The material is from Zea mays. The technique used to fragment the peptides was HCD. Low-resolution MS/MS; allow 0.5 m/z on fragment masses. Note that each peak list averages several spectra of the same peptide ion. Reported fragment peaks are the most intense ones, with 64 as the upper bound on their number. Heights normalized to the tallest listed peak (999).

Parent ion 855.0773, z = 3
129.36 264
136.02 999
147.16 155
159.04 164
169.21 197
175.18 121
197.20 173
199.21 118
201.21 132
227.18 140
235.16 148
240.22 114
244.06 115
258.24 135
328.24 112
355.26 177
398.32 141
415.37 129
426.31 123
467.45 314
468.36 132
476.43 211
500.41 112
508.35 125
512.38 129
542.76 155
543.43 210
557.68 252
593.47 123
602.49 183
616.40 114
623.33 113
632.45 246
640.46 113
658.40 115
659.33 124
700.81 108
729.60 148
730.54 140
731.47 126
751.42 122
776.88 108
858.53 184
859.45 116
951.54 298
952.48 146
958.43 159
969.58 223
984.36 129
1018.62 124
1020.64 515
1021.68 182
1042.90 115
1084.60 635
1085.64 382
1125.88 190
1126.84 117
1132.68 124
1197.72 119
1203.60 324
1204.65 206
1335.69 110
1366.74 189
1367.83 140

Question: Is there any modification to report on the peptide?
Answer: Yes, the peptide has oxidation on M20.

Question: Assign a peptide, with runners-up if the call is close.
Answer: HGTVLDSGTTYAYLPEQAFM(ox)AFK 99%

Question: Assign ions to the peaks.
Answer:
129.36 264 n/a
136.02 999 Y immonium
147.16 155 y1
159.04 164 n/a
169.21 197 n/a
175.18 121 n/a
197.20 173 n/a
199.21 118 n/a
201.21 132 n/a
227.18 140 n/a
235.16 148 n/a
240.22 114 n/a
244.06 115 n/a
258.24 135 n/a
328.24 112 n/a
355.26 177 n/a
398.32 141 n/a
415.37 129 n/a
426.31 123 n/a
467.45 314 n/a
468.36 132 n/a
476.43 211 n/a
500.41 112 n/a
508.35 125 b5
512.38 129 y4
542.76 155 n/a
543.43 210 n/a
557.68 252 n/a
593.47 123 b12-H2O²⁺
602.49 183 b12²⁺
616.40 114 n/a
623.33 113 b6
632.45 246 n/a
640.46 113 n/a
658.40 115 n/a
659.33 124 y5
700.81 108 n/a
729.60 148 n/a
730.54 140 n/a
731.47 126 n/a
751.42 122 n/a
776.88 108 n/a
858.53 184 y7
859.45 116 y7 isotope
951.54 298 b10-H2O
952.48 146 b10-H2O isotope
958.43 159 n/a
969.58 223 b10
984.36 129 n/a
1018.62 124 n/a
1020.64 515 n/a
1021.68 182 n/a
1042.90 115 n/a
1084.60 635 y9
1085.64 382 y9 isotope
1125.88 190 n/a
1126.84 117 n/a
1132.68 124 b11
1197.72 119 y10
1203.60 324 b12
1204.65 206 b12 isotope
1335.69 110 n/a
1366.74 189 b13
1367.83 140 b13 isotope

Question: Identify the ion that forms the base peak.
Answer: m/z 136.02 is assigned as Y immonium, that is, the immonium ion of tyrosine.

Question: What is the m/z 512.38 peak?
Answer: The peak at m/z 512.38 is assigned to y4, which represents the last 4 residues (MAFK), charge 1+.

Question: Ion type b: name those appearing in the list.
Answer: b5, b6, b10, b11, b12 and b13.